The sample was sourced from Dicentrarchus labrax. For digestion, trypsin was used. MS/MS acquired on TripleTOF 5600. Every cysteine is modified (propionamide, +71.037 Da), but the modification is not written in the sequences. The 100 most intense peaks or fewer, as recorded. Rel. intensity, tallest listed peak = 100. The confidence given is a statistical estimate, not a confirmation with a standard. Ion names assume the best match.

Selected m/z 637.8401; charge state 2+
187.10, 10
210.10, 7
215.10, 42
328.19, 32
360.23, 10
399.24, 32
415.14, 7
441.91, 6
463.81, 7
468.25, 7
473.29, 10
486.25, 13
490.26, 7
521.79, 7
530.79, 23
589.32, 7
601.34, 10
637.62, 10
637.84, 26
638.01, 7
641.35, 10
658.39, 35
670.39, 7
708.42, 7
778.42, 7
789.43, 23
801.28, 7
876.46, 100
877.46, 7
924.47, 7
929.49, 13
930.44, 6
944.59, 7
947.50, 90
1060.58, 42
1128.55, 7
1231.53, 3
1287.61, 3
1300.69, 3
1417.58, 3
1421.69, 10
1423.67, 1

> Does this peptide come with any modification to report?
No.

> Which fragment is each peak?
360.23 (y3), 658.39 (y6), 789.43 (y7), 876.46 (y8), 947.50 (y9), 1060.58 (y10), 530.79 (y10^2+), 215.10 (b2), 328.19 (b3), 486.25 (b5), 1128.55 (b11), 641.35 (y6-17), 929.49 (y9-18), 521.79 (y10-18^2+), 468.25 (b5-18), 877.46 (y8 isotope)

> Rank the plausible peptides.
DVLASMGQLNVK
Conf.: very strong

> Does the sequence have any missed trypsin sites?
There are none.

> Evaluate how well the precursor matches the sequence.
The calculated m/z equals 637.8423; accordingly, the error equals -3.4 ppm.

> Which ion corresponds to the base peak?
That peak, m/z 876.46, is y8: the last 8 residues (SMGQLNVK), charge 1+.

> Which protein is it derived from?
Myosin light chain, phosphorylatable, fast skeletal muscle a (A0A8C4ETU2), residues 76 to 87; number of other genes with the same peptide: 1.